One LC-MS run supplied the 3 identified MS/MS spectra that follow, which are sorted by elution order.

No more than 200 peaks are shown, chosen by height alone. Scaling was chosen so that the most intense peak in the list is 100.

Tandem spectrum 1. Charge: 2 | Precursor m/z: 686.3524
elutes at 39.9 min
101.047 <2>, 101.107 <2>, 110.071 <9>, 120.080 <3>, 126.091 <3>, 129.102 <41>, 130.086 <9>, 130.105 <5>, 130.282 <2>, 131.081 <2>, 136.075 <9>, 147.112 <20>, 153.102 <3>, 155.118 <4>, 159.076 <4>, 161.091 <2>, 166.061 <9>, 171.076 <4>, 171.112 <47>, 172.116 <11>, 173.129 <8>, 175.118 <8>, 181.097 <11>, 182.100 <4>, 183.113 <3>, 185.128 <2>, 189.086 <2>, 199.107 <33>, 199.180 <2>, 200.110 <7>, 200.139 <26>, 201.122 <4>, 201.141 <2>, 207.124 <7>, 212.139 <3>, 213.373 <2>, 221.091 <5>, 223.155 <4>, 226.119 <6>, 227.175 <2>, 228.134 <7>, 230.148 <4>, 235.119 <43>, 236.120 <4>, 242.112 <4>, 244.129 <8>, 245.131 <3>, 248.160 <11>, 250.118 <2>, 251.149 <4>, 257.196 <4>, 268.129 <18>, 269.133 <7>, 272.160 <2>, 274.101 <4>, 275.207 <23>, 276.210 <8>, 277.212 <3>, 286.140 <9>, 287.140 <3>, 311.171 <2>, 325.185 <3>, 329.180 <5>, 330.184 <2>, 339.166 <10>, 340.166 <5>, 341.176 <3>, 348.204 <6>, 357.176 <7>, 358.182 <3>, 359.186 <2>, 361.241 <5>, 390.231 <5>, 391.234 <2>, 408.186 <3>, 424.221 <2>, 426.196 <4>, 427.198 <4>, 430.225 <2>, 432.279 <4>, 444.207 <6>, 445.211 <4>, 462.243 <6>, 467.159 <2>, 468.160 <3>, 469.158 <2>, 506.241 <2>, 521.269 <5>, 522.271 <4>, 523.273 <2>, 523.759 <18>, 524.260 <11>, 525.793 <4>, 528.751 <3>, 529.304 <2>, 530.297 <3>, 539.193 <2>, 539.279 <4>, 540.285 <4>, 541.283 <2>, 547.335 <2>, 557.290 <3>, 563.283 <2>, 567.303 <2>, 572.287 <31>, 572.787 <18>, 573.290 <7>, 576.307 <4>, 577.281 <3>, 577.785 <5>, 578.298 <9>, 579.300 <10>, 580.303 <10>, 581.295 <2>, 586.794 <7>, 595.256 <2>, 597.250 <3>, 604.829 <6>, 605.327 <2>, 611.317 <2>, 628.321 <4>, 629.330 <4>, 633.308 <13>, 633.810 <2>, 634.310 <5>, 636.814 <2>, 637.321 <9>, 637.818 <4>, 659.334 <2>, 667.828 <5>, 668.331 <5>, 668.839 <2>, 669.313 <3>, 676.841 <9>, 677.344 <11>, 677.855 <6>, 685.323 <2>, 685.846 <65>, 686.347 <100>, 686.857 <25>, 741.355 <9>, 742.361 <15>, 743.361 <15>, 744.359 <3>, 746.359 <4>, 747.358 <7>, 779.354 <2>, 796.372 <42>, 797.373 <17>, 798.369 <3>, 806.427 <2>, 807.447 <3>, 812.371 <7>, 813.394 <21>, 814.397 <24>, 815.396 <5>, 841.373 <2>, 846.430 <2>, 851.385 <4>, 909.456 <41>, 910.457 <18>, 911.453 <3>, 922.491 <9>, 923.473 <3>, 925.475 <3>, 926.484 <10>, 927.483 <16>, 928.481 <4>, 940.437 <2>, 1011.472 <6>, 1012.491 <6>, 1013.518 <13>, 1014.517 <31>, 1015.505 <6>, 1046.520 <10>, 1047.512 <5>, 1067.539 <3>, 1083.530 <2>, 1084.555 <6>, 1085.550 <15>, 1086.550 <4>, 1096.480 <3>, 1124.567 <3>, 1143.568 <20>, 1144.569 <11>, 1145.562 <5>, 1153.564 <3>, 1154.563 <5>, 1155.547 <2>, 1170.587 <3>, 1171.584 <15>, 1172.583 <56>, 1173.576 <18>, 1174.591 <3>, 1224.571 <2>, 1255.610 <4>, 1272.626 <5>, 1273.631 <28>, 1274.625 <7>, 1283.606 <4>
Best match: NLPHIYGNTWR isolated at M+1, 99%
Labelled peaks:
* 110.071 = immonium H
* 136.075 = immonium Y
* 175.118 = y1
* 200.139 = a2
* 201.141 = a2 isotope
* 228.134 = b2
* 325.185 = b3
* 348.204 = internal LPH
* 462.243 = b4
* 523.759 = y8 2+
* 524.260 = y8 2+ isotope
* 563.283 = y9-H2O 2+
* 572.287 = y9 2+
* 572.787 = y9 2+ isotope
* 573.290 = y9 2+ 2nd isotope
* 633.308 = y5
* 634.310 = y5 isotope
* 676.841 = parent-H2O 2+
* 677.344 = parent-H2O 2+ isotope
* 685.846 = parent 2+
* 686.347 = parent 2+ isotope
* 796.372 = y6
* 797.373 = y6 isotope
* 909.456 = b8
* 910.457 = b8 isotope
* 911.453 = b8 2nd isotope
* 1046.520 = y8
* 1143.568 = y9
* 1144.569 = y9 isotope
* 1145.562 = y9 2nd isotope

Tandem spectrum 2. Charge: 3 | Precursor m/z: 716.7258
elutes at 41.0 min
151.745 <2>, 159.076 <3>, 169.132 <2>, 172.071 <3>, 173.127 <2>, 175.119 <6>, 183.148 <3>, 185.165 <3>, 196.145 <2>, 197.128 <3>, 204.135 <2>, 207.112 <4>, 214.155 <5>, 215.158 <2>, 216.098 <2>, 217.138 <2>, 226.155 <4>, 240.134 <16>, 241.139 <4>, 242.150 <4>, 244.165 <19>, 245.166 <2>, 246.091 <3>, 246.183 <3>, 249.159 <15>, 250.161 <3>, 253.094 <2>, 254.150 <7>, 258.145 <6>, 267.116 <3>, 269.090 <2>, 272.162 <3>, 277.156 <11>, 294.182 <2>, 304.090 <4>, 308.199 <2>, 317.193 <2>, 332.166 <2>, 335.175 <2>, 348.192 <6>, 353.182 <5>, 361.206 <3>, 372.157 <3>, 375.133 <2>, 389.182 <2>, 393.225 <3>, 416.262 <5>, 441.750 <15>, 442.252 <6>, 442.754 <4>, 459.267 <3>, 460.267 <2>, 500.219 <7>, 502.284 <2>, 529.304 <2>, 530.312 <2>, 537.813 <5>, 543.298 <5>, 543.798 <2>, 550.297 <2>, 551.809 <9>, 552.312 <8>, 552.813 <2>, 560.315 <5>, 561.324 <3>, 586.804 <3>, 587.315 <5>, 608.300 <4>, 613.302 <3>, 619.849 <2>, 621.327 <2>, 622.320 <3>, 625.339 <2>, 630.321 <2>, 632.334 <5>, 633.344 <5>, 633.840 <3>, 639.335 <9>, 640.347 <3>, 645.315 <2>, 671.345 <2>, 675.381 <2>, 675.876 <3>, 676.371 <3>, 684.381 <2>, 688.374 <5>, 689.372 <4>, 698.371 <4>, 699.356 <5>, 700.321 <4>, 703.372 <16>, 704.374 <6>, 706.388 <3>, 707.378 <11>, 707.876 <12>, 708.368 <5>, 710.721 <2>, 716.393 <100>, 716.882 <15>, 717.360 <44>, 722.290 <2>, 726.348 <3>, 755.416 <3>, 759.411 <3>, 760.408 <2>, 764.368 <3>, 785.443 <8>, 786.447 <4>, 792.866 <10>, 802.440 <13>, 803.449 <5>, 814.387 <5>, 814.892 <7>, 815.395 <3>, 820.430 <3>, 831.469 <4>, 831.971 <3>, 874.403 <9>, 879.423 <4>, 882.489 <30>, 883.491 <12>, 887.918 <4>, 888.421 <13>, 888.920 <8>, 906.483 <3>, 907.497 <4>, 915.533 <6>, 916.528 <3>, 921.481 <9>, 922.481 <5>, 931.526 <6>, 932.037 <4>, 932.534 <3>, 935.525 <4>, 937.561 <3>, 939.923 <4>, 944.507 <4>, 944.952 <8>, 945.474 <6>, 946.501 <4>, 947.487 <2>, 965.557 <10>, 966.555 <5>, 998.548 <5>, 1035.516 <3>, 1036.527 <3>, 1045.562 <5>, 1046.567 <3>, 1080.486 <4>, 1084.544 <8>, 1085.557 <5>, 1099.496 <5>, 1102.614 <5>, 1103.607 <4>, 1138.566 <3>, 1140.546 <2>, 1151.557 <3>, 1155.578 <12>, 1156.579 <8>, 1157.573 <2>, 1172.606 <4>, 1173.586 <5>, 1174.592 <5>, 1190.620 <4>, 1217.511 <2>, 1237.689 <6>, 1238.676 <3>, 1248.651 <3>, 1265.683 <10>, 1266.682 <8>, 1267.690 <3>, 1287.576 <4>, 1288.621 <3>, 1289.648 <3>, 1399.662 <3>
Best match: NGNSILRPIHYPPITTEPK isolated at M+1, 99%
Labelled peaks:
* 172.071 = b2
* 226.155 = y2-H2O
* 244.165 = y2
* 245.166 = y2 isotope
* 269.090 = b3-NH3
* 308.199 = internal PPI
* 393.225 = y7 2+
* 441.750 = y8 2+
* 442.252 = y8 2+ isotope
* 442.754 = y8 2+ 2nd isotope
* 543.298 = b10-NH3 2+
* 543.798 = b10-NH3 2+ isotope
* 551.809 = b10 2+
* 552.312 = b10 2+ isotope
* 552.813 = b10 2+ 2nd isotope
* 633.344 = b11 2+
* 633.840 = b11 2+ isotope
* 639.335 = internal PPITTE
* 688.374 = y6
* 689.372 = y6 isotope
* 710.721 = parent-NH3 3+
* 716.393 = parent 3+
* 755.416 = b7
* 785.443 = y7
* 786.447 = y7 isotope
* 831.469 = y14 2+
* 831.971 = y14 2+ isotope
* 882.489 = y8
* 883.491 = y8 isotope
* 931.526 = y16 2+
* 937.561 = a9
* 965.557 = b9
* 966.555 = b9 isotope
* 1045.562 = y9
* 1046.567 = y9 isotope
* 1102.614 = b10
* 1248.651 = b11-NH3
* 1265.683 = b11
* 1266.682 = b11 isotope
* 1267.690 = b11 2nd isotope

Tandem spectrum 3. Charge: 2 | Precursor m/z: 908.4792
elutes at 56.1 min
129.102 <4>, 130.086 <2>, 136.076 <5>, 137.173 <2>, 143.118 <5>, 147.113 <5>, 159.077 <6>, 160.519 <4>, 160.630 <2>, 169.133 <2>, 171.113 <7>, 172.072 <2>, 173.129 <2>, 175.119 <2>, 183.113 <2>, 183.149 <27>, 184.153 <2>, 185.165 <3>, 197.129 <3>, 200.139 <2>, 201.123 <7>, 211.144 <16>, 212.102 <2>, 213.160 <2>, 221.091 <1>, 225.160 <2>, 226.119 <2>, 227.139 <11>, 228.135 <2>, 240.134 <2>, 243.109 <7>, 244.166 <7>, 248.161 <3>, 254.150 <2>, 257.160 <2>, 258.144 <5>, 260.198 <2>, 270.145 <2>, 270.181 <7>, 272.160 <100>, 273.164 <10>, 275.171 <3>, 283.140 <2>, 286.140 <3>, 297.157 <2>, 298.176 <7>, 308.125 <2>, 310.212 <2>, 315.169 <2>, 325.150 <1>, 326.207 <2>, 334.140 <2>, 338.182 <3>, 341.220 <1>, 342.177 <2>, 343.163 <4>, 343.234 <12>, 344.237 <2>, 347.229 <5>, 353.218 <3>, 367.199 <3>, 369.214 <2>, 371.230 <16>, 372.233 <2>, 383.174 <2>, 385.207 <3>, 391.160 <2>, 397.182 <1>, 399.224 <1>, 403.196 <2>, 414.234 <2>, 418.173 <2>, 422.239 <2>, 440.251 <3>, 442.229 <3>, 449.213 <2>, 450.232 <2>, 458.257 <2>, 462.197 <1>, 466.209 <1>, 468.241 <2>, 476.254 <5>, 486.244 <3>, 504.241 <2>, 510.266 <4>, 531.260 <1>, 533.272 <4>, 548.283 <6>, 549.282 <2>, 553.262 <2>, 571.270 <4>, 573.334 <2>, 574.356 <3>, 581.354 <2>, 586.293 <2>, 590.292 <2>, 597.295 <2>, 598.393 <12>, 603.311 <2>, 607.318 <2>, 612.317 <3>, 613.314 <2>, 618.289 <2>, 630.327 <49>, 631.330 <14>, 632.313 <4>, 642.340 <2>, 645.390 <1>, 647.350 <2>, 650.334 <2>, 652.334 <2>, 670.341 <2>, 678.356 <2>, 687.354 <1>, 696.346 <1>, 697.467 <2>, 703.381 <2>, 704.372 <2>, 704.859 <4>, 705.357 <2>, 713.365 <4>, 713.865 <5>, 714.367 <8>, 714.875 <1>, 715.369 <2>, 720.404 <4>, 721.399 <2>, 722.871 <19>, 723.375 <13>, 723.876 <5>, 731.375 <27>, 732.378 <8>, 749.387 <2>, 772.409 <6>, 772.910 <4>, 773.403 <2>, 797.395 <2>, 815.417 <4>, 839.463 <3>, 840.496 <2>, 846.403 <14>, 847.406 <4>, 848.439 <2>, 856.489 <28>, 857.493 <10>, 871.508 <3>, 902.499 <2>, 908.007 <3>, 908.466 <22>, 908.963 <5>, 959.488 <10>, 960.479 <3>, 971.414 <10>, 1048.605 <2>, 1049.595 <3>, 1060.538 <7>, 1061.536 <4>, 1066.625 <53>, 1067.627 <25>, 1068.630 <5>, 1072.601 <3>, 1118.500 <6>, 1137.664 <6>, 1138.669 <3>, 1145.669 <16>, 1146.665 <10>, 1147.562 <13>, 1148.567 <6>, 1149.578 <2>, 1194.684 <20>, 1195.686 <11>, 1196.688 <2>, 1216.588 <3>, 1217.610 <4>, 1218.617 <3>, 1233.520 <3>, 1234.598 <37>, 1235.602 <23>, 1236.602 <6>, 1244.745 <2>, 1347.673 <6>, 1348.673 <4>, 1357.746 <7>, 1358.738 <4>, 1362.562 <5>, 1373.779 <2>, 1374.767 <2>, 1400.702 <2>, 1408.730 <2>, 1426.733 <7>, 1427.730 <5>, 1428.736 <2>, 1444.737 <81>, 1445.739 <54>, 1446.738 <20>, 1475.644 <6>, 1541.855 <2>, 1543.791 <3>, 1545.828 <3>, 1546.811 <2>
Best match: TGIVPISSTLDTPGPMTK isolated at M+1, 99%
Labelled peaks:
* 129.102 = y1-H2O
* 130.086 = y1-NH3
* 143.118 = internal GI-CO
* 147.113 = y1
* 159.077 = b2
* 169.133 = internal VP-CO
* 171.113 = internal GI
* 173.129 = internal IS-CO
* 183.113 = internal IS-H2O
* 183.149 = internal PI-CO
* 184.153 = internal PI-CO isotope
* 185.165 = internal IV-CO
* 197.129 = internal VP
* 201.123 = internal IS
* 211.144 = internal PI
* 213.160 = internal IV
* 244.166 = a3
* 248.161 = y2
* 254.150 = b3-H2O
* 270.181 = internal GIV
* 272.160 = b3
* 273.164 = b3 isotope
* 298.176 = internal PIS
* 310.212 = internal IVP
* 343.234 = a4
* 344.237 = a4 isotope
* 353.218 = b4-H2O
* 371.230 = b4
* 372.233 = b4 isotope
* 383.174 = internal PGPM
* 385.207 = internal PISS
* 476.254 = y4
* 533.272 = y5
* 612.317 = y6-H2O
* 630.327 = y6
* 631.330 = y6 isotope
* 713.365 = y7-H2O
* 713.865 = y14-H2O 2+
* 714.367 = y14-H2O 2+ isotope
* 714.875 = y14-H2O 2+ 2nd isotope
* 722.871 = y14 2+
* 723.375 = y14 2+ isotope
* 723.876 = y14 2+ 2nd isotope
* 731.375 = y7
* 732.378 = y7 isotope
* 772.409 = y15 2+
* 772.910 = y15 2+ isotope
* 846.403 = y8
* 847.406 = y8 isotope
* 959.488 = y9
* 1060.538 = y10
* 1061.536 = y10 isotope
* 1147.562 = y11
* 1148.567 = y11 isotope
* 1149.578 = y11 2nd isotope
* 1216.588 = y12-H2O
* 1234.598 = y12
* 1235.602 = y12 isotope
* 1236.602 = y12 2nd isotope
* 1347.673 = y13
* 1348.673 = y13 isotope
* 1426.733 = y14-H2O
* 1427.730 = y14-H2O isotope
* 1428.736 = y14-H2O 2nd isotope
* 1444.737 = y14
* 1445.739 = y14 isotope
* 1446.738 = y14 2nd isotope
* 1543.791 = y15

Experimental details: The origin of the sample is Maribacter sp. MAR_2009_72. Cells pelleted, bead-beating lysis, short SDS-PAGE run, in-gel trypsin digestion, C18 desalting; EASY-nLC 1200 with self-packed C18 column, 85 min gradient, Q Exactive HF data-dependent top 15 acquisition, label-free quantification. Conditions of this sample: strain: MAR_2009_72 (DSM 29384); material: cells; medium: HaHa_100V with 0.3 g/L casamino acids; treatment: galactose; dose: 2 g/L; time: harvest at OD600 0.25. Protein cleavage by trypsin. Spectra were recorded on Q Exactive HF using HCD fragmentation.